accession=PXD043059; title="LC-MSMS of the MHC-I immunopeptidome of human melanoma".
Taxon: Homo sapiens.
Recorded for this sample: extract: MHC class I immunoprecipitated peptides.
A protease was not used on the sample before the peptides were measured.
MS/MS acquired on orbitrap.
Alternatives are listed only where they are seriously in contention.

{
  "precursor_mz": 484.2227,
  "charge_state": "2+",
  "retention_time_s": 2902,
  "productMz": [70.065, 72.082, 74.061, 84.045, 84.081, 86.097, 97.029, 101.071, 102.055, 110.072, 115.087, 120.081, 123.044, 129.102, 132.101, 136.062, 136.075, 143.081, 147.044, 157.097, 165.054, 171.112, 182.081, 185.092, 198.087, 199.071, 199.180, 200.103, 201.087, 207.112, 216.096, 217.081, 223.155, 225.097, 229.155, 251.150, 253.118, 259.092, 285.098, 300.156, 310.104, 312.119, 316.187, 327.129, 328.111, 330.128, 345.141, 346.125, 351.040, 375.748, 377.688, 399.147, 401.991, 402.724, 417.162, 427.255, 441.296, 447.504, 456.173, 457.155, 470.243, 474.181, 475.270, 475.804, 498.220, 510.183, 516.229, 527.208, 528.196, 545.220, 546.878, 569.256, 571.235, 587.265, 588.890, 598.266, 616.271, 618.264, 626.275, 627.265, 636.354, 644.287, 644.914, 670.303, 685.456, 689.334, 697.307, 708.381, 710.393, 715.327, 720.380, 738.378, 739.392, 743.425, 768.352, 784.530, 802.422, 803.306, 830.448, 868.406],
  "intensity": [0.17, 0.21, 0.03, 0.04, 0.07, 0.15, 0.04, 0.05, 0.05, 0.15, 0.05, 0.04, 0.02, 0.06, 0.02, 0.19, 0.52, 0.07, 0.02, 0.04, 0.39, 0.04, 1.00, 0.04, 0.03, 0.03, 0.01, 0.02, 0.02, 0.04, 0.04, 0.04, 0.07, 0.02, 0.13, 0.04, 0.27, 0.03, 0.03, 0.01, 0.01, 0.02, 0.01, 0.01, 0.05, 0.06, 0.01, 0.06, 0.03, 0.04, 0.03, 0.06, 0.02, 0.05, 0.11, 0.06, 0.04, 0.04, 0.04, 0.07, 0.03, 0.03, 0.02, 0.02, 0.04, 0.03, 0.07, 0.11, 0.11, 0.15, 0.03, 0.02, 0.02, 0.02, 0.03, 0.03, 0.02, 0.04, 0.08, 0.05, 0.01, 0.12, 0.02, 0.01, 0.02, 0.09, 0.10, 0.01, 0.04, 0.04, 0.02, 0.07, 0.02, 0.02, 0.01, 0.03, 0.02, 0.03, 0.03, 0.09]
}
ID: QSEEAVAAY (99%)
Modified residues: none
Calculated mass: 966.4294 Da
Precursor error: +1.5 ppm
Explained intensity: 55%
Cleavages seen: 7 of 8
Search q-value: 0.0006
Species: Homo sapiens
Residues whose order the peaks leave open: Q1-S2
Assignments:
72.082: imm(V)
84.045: imm(E-H2O)
101.071: a1
102.055: imm(E)
115.087: internal-AA-CO
136.075: imm(Y)
143.081: internal-AA
171.112: internal-AV
182.081: y1
198.087: b2-H2O
199.071: b2-NH3
201.087: internal-EA
216.096: b2
217.081: internal-SE
253.118: y2
259.092: internal-EE
300.156: internal-EAV
312.119: internal-EEA-H2O
327.129: b3-H2O
328.111: b3-NH3
330.128: internal-EEA
345.141: b3
346.125: internal-SEE
417.162: internal-SEEA
456.173: b4-H2O
457.155: b4-NH3
474.181: b4
527.208: b5-H2O
528.196: b5-NH3
545.220: b5
626.275: b6-H2O
627.265: b6-NH3
644.287: b6
697.307: b7-H2O
715.327: b7
768.352: b8-H2O